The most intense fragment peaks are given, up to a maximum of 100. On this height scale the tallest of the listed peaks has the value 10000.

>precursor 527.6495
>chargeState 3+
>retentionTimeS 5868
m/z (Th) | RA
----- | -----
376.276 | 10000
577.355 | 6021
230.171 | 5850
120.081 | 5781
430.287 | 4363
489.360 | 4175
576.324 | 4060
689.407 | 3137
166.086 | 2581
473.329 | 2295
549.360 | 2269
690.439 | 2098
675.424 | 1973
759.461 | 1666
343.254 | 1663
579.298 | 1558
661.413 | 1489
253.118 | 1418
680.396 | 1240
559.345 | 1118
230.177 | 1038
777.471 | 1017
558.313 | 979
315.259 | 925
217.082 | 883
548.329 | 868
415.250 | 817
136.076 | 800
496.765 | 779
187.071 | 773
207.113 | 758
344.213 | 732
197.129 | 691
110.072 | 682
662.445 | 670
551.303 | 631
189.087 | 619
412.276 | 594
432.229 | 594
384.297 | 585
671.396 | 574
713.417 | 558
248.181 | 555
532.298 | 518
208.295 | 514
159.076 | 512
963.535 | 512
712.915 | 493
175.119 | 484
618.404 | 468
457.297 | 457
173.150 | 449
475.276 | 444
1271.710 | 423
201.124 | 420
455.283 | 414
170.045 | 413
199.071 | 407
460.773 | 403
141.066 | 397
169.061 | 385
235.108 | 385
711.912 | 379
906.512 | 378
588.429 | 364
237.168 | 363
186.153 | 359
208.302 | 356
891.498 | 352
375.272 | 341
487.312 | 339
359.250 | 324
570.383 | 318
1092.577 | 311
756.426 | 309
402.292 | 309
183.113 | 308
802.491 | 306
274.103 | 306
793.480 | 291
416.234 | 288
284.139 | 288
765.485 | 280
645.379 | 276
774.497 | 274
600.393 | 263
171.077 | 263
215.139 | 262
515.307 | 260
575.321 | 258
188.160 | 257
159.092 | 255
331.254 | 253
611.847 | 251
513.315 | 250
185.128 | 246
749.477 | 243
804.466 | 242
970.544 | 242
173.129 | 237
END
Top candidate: [+229.1629]-LSFISEGEIK[+229.1629]
Match probability: 99%
Mods: a TMT 6/10/11-plex tag on the N-terminus and a TMT 6/10/11-plex tag on K10
Elemental formula: C67[13C]8H123N13[15N]2O21
Mass error: +2.5 ppm
Explained intensity: 63%
Bond coverage: 9 of 9
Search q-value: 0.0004
Protein: LINE-1 retrotransposable element ORF1 protein (L1RE1, Q9UN81)
Protein positions: 286-295
Protein's organism: Homo sapiens
Precursor neutral mass: 1579.927 Da
Order not shown by the fragments: none
Ion assignments:
y_1: 376.276
y_2: 489.360
y_3: 618.404
y_4: 675.424
y_5: 804.466
y_6: 891.498
y_8(2+): 576.324
b_1: 343.254
b_2: 430.287
b_3: 577.355
b_4: 690.439
b_5: 777.471
b_6: 906.512
b_7: 963.535
b_8: 1092.577
y_1-NH3: 359.250
y_3-H2O: 600.393
b_2-H2O: 412.276
b_3-H2O: 559.345
b_5-H2O: 759.461
a_1: 315.259
a_2: 402.292
a_3: 549.360
a_4: 662.445
a_5: 749.477
internal-EG-CO: 159.076
internal-EG-H2O: 169.061
internal-IS-CO: 173.129
internal-IS-H2O: 183.113
internal-EG: 187.071
internal-SE-CO: 189.087
internal-SE-H2O: 199.071
internal-IS: 201.124
internal-SF-CO: 207.113
internal-SE: 217.082
internal-SF: 235.108
internal-SEG: 274.103
immonium F: 120.081
whole tag: 230.171

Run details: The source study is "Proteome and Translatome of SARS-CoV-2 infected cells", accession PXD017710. Sample origin: Homo sapiens. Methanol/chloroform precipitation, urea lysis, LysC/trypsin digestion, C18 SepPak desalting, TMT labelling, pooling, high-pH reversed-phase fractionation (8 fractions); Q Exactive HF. Sample conditions: run type: fraction series; material: cells; fraction: 5. Proteins were proteolysed with trypsin. Instrument: Q Exactive HF (fragmentation by HCD).